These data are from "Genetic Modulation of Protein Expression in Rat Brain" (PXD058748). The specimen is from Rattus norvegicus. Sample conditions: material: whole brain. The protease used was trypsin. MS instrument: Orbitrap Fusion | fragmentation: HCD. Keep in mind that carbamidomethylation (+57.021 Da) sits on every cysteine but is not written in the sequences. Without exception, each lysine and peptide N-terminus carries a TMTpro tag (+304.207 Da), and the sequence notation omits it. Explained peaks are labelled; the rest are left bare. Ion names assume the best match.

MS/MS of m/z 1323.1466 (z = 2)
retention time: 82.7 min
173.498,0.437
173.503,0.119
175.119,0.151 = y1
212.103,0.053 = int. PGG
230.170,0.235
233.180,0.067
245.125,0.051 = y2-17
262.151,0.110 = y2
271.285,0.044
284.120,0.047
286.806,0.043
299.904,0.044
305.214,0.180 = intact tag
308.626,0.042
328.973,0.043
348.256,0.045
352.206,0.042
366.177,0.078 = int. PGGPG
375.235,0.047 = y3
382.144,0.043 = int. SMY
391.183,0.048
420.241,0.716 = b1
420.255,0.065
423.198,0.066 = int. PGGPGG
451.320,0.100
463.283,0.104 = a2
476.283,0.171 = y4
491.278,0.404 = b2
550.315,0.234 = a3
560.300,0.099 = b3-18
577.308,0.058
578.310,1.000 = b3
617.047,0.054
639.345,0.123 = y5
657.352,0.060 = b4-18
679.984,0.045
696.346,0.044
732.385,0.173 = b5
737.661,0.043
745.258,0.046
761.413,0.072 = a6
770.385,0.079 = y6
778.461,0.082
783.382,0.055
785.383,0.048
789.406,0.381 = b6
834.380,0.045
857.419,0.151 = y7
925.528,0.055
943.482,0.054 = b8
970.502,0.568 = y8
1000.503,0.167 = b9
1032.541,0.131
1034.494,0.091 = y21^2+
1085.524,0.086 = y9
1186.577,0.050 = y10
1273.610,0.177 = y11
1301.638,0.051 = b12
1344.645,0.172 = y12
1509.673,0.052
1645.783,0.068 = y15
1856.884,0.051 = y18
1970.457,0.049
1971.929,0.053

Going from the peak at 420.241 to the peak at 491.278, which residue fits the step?
The residue mass of alanine (A) is 71.037, which matches the gap of 71.037.

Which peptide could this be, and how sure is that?
DASPGGPGGPGFASTDISMYTLSR 0.99

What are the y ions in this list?
y1, y2, y3, y4, y5, y6, y7, y8, y9, y10, y11, y12, y15, y18 and y21.

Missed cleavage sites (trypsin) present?
No, none.

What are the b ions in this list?
b1, b2, b3, b5, b6, b8, b9 and b12.